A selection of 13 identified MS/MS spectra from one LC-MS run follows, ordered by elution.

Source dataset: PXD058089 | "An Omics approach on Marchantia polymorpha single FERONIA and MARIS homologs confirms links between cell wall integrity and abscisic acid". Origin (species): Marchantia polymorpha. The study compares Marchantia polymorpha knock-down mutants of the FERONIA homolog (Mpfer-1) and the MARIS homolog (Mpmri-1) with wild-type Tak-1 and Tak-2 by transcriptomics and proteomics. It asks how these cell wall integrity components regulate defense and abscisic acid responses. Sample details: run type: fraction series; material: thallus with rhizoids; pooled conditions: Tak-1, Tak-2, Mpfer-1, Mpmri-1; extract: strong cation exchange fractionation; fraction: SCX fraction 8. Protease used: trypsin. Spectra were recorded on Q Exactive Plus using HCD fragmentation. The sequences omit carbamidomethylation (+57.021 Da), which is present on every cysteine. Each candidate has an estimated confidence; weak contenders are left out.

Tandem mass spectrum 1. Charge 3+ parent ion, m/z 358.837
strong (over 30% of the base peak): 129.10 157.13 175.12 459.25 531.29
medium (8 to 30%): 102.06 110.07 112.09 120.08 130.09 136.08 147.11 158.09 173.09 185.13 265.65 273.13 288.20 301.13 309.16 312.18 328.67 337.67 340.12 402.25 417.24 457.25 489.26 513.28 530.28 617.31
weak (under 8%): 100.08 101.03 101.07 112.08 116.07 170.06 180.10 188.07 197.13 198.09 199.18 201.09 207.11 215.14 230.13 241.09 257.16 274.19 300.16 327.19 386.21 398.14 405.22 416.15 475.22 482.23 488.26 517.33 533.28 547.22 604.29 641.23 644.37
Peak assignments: 175.12 is y1 | 288.20 is y2 | 417.24 is y3 | 301.13 is b2 | 416.15 is b3 | 158.09 is y1-NH3 | 398.14 is b3-H2O | 641.23 is b5-NH3 | 273.13 is a2 | 101.07 is imm. Q | 102.06 is imm. E | 110.07 is imm. H | 112.09 is imm. R-NH3 | 136.08 is imm. Y
Hits: {"HYDNQELR": "90%"}
Calculated monoisotopic mass: 1073.4890 Da
Backbone bonds with an ion: 5 of 7

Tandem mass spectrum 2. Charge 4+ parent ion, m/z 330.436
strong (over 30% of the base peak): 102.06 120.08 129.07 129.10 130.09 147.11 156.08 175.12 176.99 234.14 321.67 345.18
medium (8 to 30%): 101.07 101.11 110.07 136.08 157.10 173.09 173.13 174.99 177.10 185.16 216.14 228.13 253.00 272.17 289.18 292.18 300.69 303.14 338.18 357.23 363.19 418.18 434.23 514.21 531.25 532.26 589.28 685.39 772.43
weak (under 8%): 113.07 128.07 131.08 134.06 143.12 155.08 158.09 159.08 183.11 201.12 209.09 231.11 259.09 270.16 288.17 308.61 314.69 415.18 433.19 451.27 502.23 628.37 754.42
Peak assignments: 147.11 is y1 | 234.14 is y2 | 363.19 is y3 | 434.23 is y4 | 129.10 is b2++ | 628.37 is b5 | 314.69 is b5++ | 130.09 is y1-NH3 | 216.14 is y2-H2O | 345.18 is y3-H2O | 173.09 is y3-H2O++ | 101.11 is a1 | 102.06 is imm. E
Hits: {"KKEELLGSAESK": "99%"}
Calculated monoisotopic mass: 1317.7140 Da
Backbone bonds with an ion: 6 of 11

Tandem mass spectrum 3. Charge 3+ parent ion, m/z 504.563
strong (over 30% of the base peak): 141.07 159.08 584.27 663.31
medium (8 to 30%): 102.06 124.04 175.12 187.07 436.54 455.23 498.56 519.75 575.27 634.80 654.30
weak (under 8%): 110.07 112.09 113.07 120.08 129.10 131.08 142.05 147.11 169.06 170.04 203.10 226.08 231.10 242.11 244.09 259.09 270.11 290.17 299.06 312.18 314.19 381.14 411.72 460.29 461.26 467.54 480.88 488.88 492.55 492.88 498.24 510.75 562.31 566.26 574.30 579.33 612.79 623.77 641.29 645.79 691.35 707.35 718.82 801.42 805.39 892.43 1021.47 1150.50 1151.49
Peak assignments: 175.12 is y1 | 579.33 is y4 | 290.17 is y4++ | 411.72 is y6++ | 455.23 is y7++ | 519.75 is y8++ | 584.27 is y9++ | 634.80 is y10++ | 663.31 is y11++ | 187.07 is b2 | 244.09 is b3 | 314.19 is y2-NH3 | 461.26 is y3-NH3 | 562.31 is y4-NH3 | 691.35 is y5-NH3 | 805.39 is y6-NH3 | 892.43 is y7-NH3 | 1021.47 is y8-NH3 | 510.75 is y8-H2O++ | 575.27 is y9-H2O++ | 654.30 is y11-H2O++ | 718.82 is y12-H2O++ | 169.06 is b2-H2O | 226.08 is b3-H2O | 159.08 is a2 | 498.56 is precursor-H2O+++ | 203.10 is int TE-CO | 231.10 is int TE | 259.09 is int EE | 102.06 is imm. E | 112.09 is imm. R-NH3 | 120.08 is imm. F
Hits: {"GEGTEESNETFRR": "99%"}
Calculated monoisotopic mass: 1510.6648 Da
Backbone bonds with an ion: 8 of 12

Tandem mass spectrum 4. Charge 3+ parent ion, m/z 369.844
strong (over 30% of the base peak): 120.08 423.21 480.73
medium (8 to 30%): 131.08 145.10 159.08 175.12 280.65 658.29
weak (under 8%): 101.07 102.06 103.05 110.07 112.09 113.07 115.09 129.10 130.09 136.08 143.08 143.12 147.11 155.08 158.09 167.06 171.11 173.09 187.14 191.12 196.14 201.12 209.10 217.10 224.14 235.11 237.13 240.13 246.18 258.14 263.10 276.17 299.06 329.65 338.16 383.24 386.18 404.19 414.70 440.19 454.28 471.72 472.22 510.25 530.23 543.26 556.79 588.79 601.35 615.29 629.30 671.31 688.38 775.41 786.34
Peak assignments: 175.12 is y1 | 404.19 is y3 | 280.65 is y4++ | 338.16 is y5++ | 423.21 is y7++ | 480.73 is y8++ | 263.10 is b2 | 158.09 is y1-NH3 | 386.18 is y3-H2O | 543.26 is y4-NH3 | 658.29 is y5-NH3 | 329.65 is y5-NH3++ | 414.70 is y7-NH3++ | 471.72 is y8-H2O++ | 472.22 is y8-NH3++ | 235.11 is a2 | 143.12 is int GI-CO | 171.11 is int GI | 112.09 is imm. R-NH3 | 120.08 is imm. F
Hits: {"FDGIDRNDR": "99%"}
Calculated monoisotopic mass: 1106.5105 Da
Backbone bonds with an ion: 6 of 8

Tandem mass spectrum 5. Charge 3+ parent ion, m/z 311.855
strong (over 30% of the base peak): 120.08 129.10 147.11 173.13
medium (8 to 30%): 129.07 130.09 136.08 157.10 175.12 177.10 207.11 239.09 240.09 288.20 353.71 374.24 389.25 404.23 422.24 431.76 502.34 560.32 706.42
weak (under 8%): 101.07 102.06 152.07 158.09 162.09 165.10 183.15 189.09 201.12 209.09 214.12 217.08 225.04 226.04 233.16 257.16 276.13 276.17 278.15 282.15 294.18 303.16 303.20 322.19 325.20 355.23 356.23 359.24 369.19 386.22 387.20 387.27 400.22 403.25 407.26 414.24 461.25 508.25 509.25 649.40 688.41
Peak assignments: 147.11 is y1 | 303.20 is y3 | 374.24 is y4 | 502.34 is y5 | 649.40 is y6 | 325.20 is y6++ | 706.42 is y7 | 353.71 is y7++ | 403.25 is y8++ | 431.76 is y9++ | 129.07 is b2 | 560.32 is b6 | 129.10 is y1-H2O | 130.09 is y1-NH3 | 356.23 is y4-H2O | 101.07 is a2 | 214.12 is int GVG | 257.16 is int KAG | 404.23 is int GFKA | 120.08 is imm. F
Hits: {"AGVGFKAGVK": "99%"}
Calculated monoisotopic mass: 932.5444 Da
Backbone bonds with an ion: 8 of 9
Organism: Marchantia polymorpha

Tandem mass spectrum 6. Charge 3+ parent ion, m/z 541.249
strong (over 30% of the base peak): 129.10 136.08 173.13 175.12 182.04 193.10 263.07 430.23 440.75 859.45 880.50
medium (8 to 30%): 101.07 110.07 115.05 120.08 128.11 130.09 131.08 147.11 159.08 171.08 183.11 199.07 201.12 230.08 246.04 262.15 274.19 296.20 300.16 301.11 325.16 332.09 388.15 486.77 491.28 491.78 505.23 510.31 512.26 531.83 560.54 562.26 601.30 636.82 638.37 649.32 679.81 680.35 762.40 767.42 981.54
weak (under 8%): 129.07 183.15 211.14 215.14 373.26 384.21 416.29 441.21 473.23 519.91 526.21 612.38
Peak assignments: 175.12 is y1 | 512.26 is y4 | 649.32 is y5 | 325.16 is y5++ | 762.40 is y6 | 859.45 is y7 | 430.23 is y7++ | 486.77 is y8++ | 601.30 is y10++ | 636.82 is y11++ | 680.35 is y12++ | 263.07 is b2 | 199.07 is b2-CH4SO | 332.09 is b3-H2O | 519.91 is precursor-CH4SO+++ | 301.11 is int AND | 388.15 is int SAND | 110.07 is imm. H
Hits: {"DM[+15.9949]SANDIPIHAHER": "99%"}
Calculated monoisotopic mass: 1620.7315 Da
Backbone bonds with an ion: 9 of 13
Organism: Marchantia polymorpha

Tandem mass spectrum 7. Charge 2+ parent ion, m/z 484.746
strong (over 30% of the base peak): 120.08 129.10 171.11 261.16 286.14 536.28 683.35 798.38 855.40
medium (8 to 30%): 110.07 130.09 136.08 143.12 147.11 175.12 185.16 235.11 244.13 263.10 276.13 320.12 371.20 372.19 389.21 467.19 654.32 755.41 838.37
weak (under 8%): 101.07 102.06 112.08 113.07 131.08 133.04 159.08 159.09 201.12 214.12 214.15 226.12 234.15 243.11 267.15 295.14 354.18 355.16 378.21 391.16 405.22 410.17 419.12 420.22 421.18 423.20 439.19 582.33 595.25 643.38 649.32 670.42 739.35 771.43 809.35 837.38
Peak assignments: 147.11 is y1 | 261.16 is y2 | 389.21 is y3 | 536.28 is y4 | 683.35 is y5 | 798.38 is y6 | 855.40 is y7 | 171.11 is b2 | 286.14 is b3 | 129.10 is y1-H2O | 130.09 is y1-NH3 | 244.13 is y2-NH3 | 371.20 is y3-H2O | 372.19 is y3-NH3 | 837.38 is y7-H2O | 838.37 is y7-NH3 | 143.12 is a2 | 235.11 is int DF-CO | 243.11 is int QN | 263.10 is int DF | 267.15 is int FF-CO | 276.13 is int FQ | 295.14 is int FF | 320.12 is int GDF | 410.17 is int DFF | 423.20 is int FFQ | 467.19 is int GDFF | 101.07 is imm. Q | 120.08 is imm. F
Hits: {"LGDFFQNK": "99%"}
Calculated monoisotopic mass: 967.4763 Da
Backbone bonds with an ion: 7 of 7
Organism: Marchantia polymorpha

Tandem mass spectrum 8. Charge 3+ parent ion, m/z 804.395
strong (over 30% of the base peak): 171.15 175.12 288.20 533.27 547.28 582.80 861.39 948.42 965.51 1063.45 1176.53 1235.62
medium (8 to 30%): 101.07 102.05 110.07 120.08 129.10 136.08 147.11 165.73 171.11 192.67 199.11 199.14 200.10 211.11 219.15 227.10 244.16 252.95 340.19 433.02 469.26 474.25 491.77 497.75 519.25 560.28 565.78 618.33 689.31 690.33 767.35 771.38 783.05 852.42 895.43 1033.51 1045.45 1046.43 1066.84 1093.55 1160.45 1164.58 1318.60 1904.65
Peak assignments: 175.12 is y1 | 288.20 is y2 | 690.33 is y5 | 861.39 is y7 | 948.42 is y8 | 1063.45 is y9 | 1176.53 is y10 | 1318.60 is y12 | 199.14 is b2 | 852.42 is b8 | 965.51 is b9 | 1093.55 is b10 | 547.28 is b10++ | 1164.58 is b11 | 582.80 is b11++ | 1235.62 is b12 | 618.33 is b12++ | 1045.45 is y9-H2O | 1046.43 is y9-NH3 | 771.38 is y14-H2O++ | 474.25 is b9-H2O++ | 171.15 is a2 | 200.10 is int QA | 101.07 is imm. Q | 110.07 is imm. H
Hits: {"VVTQAHDTLQAALDSGNCNQIR": "99%"}
Calculated monoisotopic mass: 2410.1659 Da
Backbone bonds with an ion: 12 of 21
Organism: Marchantia polymorpha

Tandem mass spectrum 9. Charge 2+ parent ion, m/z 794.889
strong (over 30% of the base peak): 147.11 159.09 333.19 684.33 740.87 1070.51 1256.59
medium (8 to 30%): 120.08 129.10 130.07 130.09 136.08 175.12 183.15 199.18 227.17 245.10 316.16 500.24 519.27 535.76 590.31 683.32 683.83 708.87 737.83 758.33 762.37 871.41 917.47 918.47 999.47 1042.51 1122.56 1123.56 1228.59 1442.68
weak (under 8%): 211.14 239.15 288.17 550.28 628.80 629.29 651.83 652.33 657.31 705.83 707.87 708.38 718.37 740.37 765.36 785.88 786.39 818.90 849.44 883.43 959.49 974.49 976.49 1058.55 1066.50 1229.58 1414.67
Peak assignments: 147.11 is y1 | 333.19 is y2 | 519.27 is y3 | 590.31 is y4 | 718.37 is y5 | 500.24 is b4 | 629.29 is b5 | 758.33 is b6 | 871.41 is b7 | 999.47 is b8 | 1070.51 is b9 | 535.76 is b9++ | 1256.59 is b10 | 628.80 is b10++ | 1442.68 is b11 | 129.10 is y1-H2O | 130.09 is y1-NH3 | 316.16 is y2-NH3 | 239.15 is b2-NH3 | 1042.51 is a9 | 1228.59 is a10 | 1414.67 is a11 | 785.88 is precursor-H2O++ | 786.39 is precursor-NH3++ | 159.09 is imm. W
Hits: {"VREDEELQAWWK": "99%"}
Calculated monoisotopic mass: 1587.7682 Da
Backbone bonds with an ion: 8 of 11

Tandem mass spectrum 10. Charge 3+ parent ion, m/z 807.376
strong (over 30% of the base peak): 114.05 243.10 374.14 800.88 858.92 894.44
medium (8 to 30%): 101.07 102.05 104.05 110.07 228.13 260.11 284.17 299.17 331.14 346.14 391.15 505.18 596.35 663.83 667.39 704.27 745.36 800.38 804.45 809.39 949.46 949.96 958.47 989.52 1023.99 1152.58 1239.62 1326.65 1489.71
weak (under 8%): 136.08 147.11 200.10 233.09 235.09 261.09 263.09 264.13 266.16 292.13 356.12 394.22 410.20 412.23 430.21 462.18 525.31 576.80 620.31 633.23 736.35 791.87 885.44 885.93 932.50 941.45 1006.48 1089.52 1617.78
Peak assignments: 147.11 is y1 | 284.17 is y2 | 412.23 is y3 | 525.31 is y4 | 596.35 is y5 | 667.39 is y6 | 804.45 is y7 | 932.50 is y9 | 989.52 is y10 | 1152.58 is y11 | 576.80 is y11++ | 1239.62 is y12 | 620.31 is y12++ | 1326.65 is y13 | 663.83 is y13++ | 1489.71 is y14 | 745.36 is y14++ | 1617.78 is y15 | 809.39 is y15++ | 858.92 is y16++ | 894.44 is y17++ | 958.47 is y18++ | 1023.99 is y19++ | 1089.52 is y20++ | 114.05 is b1 | 243.10 is b2 | 374.14 is b3 | 505.18 is b4 | 704.27 is b6 | 266.16 is y2-H2O | 394.22 is y3-H2O | 736.35 is y14-H2O++ | 800.38 is y15-H2O++ | 800.88 is y15-NH3++ | 885.44 is y17-H2O++ | 885.93 is y17-NH3++ | 949.46 is y18-H2O++ | 949.96 is y18-NH3++ | 356.12 is b3-H2O | 346.14 is a3 | 200.10 is int QA | 228.13 is int VQ | 233.09 is int EM-CO | 235.09 is int MM-CO | 260.11 is int MQ | 261.09 is int EM | 263.09 is int MM | 264.13 is int QY-CO | 292.13 is int QY | 299.17 is int QAV | 331.14 is int MQA | 391.15 is int MMQ | 462.18 is int MMQA | 101.07 is imm. Q | 102.05 is imm. E | 104.05 is imm. M | 110.07 is imm. H | 136.08 is imm. Y
Hits: {"[+42.0106]-AEMMQAVQYSSYGGAHAALQHK": "99%"}
Calculated monoisotopic mass: 2419.1049 Da
Backbone bonds with an ion: 20 of 21
Organism: Marchantia polymorpha

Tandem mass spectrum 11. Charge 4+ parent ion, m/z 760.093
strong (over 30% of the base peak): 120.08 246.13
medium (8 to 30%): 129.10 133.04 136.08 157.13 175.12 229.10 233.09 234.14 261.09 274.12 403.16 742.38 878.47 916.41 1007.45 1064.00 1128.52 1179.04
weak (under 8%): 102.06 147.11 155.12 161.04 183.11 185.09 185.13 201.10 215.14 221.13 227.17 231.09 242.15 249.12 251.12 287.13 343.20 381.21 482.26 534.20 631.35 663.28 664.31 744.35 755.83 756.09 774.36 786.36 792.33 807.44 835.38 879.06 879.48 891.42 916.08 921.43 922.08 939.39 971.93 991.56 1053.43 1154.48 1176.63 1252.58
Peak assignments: 147.11 is y1 | 234.14 is y2 | 381.21 is y3 | 482.26 is y4 | 774.36 is y6 | 921.43 is y7 | 664.31 is y10++ | 971.93 is y15++ | 1007.45 is y16++ | 1064.00 is y17++ | 1128.52 is y18++ | 1179.04 is y19++ | 1252.58 is y20++ | 835.38 is y20+++ | 879.06 is y21+++ | 922.08 is y22+++ | 274.12 is b2 | 403.16 is b3 | 534.20 is b4 | 129.10 is y1-H2O | 133.04 is a1 | 246.13 is a2 | 755.83 is precursor-NH3++++ | 157.13 is int IA-CO | 185.13 is int IA | 221.13 is int FT-CO | 233.09 is int EM-CO | 249.12 is int FT | 261.09 is int EM | 102.06 is imm. E | 120.08 is imm. F | 136.08 is imm. Y | 756.09 is precursor-NH3++++ isotope
Hits: {"CIEMFTEIAENKEDYDKFYETFSK": "99%"}
Calculated monoisotopic mass: 3036.3409 Da
Backbone bonds with an ion: 15 of 23
Organism: Marchantia polymorpha
Another precursor seems to contribute: GAITGGAIATAAEFLR, charge 2, m/z 759.92; its peaks: 175.12 is y1 | 242.15 is b3 | 343.20 is b4 | 807.44 is y7 | 878.47 is y8 | 991.56 is y9 | 1176.63 is y12

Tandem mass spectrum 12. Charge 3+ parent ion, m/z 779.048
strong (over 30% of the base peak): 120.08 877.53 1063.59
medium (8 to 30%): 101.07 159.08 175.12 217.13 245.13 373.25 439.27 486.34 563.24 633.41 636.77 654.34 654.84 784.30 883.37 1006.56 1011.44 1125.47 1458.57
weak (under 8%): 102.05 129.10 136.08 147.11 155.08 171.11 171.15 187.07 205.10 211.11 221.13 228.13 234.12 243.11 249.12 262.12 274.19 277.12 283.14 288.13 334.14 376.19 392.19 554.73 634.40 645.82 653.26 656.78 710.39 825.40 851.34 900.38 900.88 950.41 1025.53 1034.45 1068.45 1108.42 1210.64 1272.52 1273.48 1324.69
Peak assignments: 175.12 is y1 | 274.19 is y2 | 373.25 is y3 | 486.34 is y4 | 633.41 is y5 | 877.53 is y7 | 439.27 is y7++ | 1006.56 is y8 | 1063.59 is y9 | 1210.64 is y10 | 1324.69 is y11 | 187.07 is b2 | 653.26 is b6 | 784.30 is b7 | 883.37 is b8 | 1011.44 is b9 | 1125.47 is b10 | 563.24 is b10++ | 636.77 is b11++ | 654.34 is y11-NH3++ | 554.73 is b10-NH3++ | 656.78 is b12-NH3++ | 159.08 is a2 | 205.10 is int FG | 217.13 is int PF-CO | 228.13 is int VQ | 234.12 is int NF-CO | 243.11 is int QN | 245.13 is int PF | 262.12 is int NF | 334.14 is int FGE | 392.19 is int PFF | 101.07 is imm. Q | 102.05 is imm. E | 120.08 is imm. F | 654.84 is y11-NH3++ isotope
Hits: {"DASQNHMVQNFGEPFFLVVR": "99%"}
Calculated monoisotopic mass: 2334.1215 Da
Backbone bonds with an ion: 14 of 19

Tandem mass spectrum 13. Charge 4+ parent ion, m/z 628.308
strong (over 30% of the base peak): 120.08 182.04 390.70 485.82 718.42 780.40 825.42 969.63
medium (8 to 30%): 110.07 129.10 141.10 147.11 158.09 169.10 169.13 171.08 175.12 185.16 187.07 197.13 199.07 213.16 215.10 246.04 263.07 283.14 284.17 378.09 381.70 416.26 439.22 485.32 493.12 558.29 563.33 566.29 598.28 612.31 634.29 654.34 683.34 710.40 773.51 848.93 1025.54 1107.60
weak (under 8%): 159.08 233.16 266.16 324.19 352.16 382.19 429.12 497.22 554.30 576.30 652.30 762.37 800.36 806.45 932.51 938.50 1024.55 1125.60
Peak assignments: 147.11 is y1 | 284.17 is y2 | 612.31 is y5 | 683.34 is y6 | 780.40 is y7 | 390.70 is y7++ | 263.07 is b2 | 378.09 is b3 | 493.12 is b4 | 129.10 is y1-H2O | 266.16 is y2-H2O | 381.70 is y7-H2O++ | 382.19 is y7-NH3++ | 199.07 is b2-CH4SO | 429.12 is b4-CH4SO | 800.36 is b14-H2O++ | 634.29 is int PADNVH | 110.07 is imm. H | 120.08 is imm. F
Hits: {"DM[+15.9949]DDPLTMLHLFATLPADNVHK": "90%"}
Calculated monoisotopic mass: 2509.1981 Da
Backbone bonds with an ion: 8 of 21
Another precursor seems to contribute: LVDTFPGQSIDFFGALR, charge 3, m/z 628.33; its peaks: 175.12 is y1 | 213.16 is b2 | 416.26 is y4 | 563.33 is y5 | 576.30 is b5 | 710.40 is y6 | 825.42 is y7 | 1025.54 is y9